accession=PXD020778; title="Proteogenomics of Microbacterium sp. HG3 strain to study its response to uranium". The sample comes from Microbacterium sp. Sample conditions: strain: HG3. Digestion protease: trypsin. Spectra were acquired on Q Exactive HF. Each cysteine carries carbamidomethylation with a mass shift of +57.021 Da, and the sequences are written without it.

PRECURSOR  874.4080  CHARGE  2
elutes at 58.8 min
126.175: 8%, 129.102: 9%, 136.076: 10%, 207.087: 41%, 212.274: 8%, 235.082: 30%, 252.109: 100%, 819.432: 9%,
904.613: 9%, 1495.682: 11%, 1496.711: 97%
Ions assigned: 136.076 immonium Y | 235.082 b2-NH3 | 252.109 b2 | 1496.711 y13
Interpretation: NHDGYFGSPAAWRNR 0.60
Observed mass: 1746.801 Da